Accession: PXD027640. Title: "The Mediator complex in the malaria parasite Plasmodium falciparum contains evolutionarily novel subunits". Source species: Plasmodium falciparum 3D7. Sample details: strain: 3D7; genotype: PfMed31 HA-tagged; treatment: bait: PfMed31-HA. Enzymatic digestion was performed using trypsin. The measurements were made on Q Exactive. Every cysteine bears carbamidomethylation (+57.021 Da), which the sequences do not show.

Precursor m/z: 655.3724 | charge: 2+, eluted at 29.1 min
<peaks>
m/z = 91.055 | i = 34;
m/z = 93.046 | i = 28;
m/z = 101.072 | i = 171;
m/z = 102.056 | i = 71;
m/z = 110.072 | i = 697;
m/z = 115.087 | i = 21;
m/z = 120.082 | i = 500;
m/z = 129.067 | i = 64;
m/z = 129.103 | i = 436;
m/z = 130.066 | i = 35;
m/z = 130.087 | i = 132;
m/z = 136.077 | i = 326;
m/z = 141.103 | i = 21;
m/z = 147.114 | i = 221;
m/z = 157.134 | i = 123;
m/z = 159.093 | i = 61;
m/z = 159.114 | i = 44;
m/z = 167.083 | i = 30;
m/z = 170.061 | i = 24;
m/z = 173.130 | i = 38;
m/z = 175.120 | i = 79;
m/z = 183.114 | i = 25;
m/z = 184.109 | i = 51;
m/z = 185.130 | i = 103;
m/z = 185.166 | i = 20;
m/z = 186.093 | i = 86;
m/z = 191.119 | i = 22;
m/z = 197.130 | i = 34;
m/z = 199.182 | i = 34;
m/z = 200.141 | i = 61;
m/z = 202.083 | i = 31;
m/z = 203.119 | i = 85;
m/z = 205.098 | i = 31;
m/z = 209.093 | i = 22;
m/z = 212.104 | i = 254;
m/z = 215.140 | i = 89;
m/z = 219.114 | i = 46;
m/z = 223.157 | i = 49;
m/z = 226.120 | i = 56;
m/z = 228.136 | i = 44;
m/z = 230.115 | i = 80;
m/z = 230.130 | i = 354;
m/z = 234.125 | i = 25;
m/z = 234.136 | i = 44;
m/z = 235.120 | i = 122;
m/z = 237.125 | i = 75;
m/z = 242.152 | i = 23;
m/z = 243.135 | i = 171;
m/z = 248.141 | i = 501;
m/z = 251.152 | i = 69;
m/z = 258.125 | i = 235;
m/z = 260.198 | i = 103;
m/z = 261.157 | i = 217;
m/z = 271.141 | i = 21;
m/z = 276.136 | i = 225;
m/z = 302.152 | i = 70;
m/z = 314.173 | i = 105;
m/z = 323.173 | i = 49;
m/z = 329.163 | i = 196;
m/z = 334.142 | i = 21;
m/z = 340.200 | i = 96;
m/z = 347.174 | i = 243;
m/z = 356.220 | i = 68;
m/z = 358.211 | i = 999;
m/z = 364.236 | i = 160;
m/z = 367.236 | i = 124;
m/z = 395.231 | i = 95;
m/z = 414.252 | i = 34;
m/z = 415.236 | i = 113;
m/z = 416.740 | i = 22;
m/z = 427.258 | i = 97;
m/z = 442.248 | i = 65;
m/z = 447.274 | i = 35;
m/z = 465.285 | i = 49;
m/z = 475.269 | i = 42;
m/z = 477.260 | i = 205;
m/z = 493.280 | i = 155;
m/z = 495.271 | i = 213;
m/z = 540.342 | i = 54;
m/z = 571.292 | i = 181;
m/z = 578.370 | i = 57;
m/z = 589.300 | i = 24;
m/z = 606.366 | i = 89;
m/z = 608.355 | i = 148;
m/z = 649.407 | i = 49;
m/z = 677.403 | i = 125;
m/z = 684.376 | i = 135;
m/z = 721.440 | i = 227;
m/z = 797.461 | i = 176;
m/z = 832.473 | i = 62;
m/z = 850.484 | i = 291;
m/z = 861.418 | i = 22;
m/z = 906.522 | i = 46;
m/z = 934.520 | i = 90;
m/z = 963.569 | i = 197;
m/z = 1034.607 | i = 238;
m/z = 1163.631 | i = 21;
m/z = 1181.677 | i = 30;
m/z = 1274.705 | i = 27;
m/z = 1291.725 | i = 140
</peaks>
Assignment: QFALEILHPNK (fairly confident, 90%)
Modified residues: none
Elemental formula: C61H96N16O16
Monoisotopic mass: 1308.7190 Da
Mass error: +8.6 ppm
Protein: 40S ribosomal protein S24 (PF3D7_0519400, Q8I3R6)
Protein positions: 22-32
Taxon: Plasmodium falciparum
Peaks accounted for: [(358.211, "y3"), (110.072, "imm(H)"), (248.141, "a2"), (120.082, "imm(F)"), (129.103, "y1-H2O"), (850.484, "y7"), (212.104, "int. PN"), (347.174, "b3"), (1034.607, "y9"), (258.125, "b2-H2O"), (721.440, "y6"), (276.136, "b2"), (147.114, "y1"), (261.157, "y2"), (495.271, "y4"), (477.260, "y4-H2O"), (963.569, "y8"), (329.163, "b3-H2O"), (571.292, "b5-H2O"), (797.461, "b7-H2O"), (101.072, "a1"), (243.135, "int. LE"), (364.236, "int. ILH"), (493.280, "int. EILH"), (608.355, "y5"), (684.376, "b6-H2O"), (130.087, "y1-NH3"), (157.134, "int. AL-CO"), (235.120, "int. HP"), (314.173, "int. ALE"), (185.130, "int. AL"), (427.258, "int. ALEI"), (340.200, "y3-H2O"), (934.520, "b8-H2O"), (215.140, "int. LE-CO"), (102.056, "imm(E)"), (251.152, "int. LH"), (356.220, "int. LEI"), (442.248, "b4-H2O"), (832.473, "y7-H2O"), (184.109, "int. PN-CO"), (223.157, "int. LH-CO"), (219.114, "int. FA"), (1181.677, "y10"), (589.300, "b5"), (416.740, "y7-H2O 2+"), (191.119, "int. FA-CO"), (1163.631, "b10")]